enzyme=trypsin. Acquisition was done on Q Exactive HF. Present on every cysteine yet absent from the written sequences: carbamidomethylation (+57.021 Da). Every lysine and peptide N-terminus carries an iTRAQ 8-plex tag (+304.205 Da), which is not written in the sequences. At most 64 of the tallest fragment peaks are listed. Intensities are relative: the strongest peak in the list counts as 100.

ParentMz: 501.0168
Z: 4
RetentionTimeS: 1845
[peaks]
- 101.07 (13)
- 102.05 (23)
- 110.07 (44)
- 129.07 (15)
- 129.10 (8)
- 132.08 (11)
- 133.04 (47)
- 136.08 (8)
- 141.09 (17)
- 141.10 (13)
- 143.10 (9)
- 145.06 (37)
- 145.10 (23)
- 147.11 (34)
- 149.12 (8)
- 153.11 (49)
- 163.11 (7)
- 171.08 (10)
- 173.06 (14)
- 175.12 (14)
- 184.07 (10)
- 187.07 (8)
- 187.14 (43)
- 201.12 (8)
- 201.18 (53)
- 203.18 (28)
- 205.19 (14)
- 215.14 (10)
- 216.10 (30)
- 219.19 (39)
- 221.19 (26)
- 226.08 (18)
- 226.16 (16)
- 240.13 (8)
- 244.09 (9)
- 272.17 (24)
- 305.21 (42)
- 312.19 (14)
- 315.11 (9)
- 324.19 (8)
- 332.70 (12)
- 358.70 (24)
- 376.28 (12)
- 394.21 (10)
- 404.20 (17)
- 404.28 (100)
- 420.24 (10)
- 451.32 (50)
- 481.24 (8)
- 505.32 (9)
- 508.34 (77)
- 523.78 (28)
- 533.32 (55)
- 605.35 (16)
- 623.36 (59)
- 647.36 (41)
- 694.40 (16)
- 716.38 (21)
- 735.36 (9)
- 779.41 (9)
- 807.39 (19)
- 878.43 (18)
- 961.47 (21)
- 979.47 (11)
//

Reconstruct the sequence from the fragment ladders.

The neutral mass of the precursor (m/z 501.0168, 4+) is 2000.038 Da.

Beginning at water plus a proton (19.018), read the y ions from the C-terminus:
y1 451.32: +432.30 = K(+304.21)
y2 508.34: +57.02 = G
y3 623.36: +115.02 = a gap consistent with D
y4 694.40: +71.04 = A
Mass difference, last y ion to MH+: 1306.65 = residues left unassigned

In the b series, reading runs from the N-terminus and begins at a proton (1.007):
b1 404.28: +403.27 = V with the terminal +304.21
b2 533.32: +129.04 = E
b3 647.36: +114.04 = N
b4 807.39: +160.03 = C(+57.02)
b5 878.43: +71.04 = A
b6 979.47: +101.04 = T

From b 979.47, y 694.40 and the neutral mass: 328.18 = residues left unassigned

Putting the steps together: VENCAT{328.18}A{115.02}GK. This is not a full sequence.

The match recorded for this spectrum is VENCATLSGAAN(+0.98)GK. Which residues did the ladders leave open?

- LSGA: calculated 328.175, observed 328.18
- N(+0.98): calculated 115.027, observed 115.02
Calculated mass 2000.046 Da; observed 2000.038 Da.

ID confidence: 99%
Peaks accounted for:
immonium E	102.05
immonium C(cam)	133.04
int SGA	216.10
y1++	226.16
whole tag	305.21
y3++	312.19
a1	376.28
b1	404.28
y1	451.32
a2	505.32
y2	508.34
b2	533.32
y3-H2O	605.35
y3	623.36
b3	647.36
y4	694.40
b4	807.39
b5	878.43
b6-H2O	961.47
b6	979.47